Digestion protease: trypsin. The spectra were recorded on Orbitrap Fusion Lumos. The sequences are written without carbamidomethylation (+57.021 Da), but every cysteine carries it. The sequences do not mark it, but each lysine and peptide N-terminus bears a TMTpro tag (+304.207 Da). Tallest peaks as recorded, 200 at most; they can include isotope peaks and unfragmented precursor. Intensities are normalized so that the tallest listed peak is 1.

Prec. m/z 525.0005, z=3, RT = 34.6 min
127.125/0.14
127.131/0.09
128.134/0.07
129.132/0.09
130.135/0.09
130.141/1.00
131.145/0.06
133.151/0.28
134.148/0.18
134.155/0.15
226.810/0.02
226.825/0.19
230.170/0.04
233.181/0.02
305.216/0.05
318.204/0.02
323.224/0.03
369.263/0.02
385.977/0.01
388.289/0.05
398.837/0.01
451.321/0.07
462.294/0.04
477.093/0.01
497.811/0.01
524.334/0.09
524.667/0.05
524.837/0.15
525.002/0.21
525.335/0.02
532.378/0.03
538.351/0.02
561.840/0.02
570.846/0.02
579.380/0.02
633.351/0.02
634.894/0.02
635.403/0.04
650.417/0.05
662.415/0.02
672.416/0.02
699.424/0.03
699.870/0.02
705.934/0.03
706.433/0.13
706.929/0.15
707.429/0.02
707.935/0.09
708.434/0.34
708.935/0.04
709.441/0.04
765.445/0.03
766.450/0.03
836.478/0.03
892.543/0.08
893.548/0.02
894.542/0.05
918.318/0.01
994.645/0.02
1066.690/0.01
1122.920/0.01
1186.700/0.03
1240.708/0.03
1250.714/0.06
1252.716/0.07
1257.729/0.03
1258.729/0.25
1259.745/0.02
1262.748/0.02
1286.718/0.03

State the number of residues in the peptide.
Residue count: 7.

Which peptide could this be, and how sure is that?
{"KAGEGAK": "very likely, 90%", "AKDAGAK": "long shot, 5%"}
Different peptides fit this precursor.

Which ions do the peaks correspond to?
127.125: reporter ion
127.131: reporter ion
128.134: reporter ion
129.132: reporter ion
130.135: reporter ion
130.141: reporter ion
131.145: reporter ion
133.151: reporter ion
134.148: reporter ion
134.155: reporter ion
305.216: intact tag
369.263: b1++
451.321: y1
497.811: b4++
525.002: prec+++
525.335: prec+++ iso1
561.840: b6++
579.380: y3
708.434: y4
709.441: y4 iso1
765.445: y5
836.478: y6

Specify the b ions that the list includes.
b1, b4 and b6.

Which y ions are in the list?
y1, y3, y4, y5 and y6.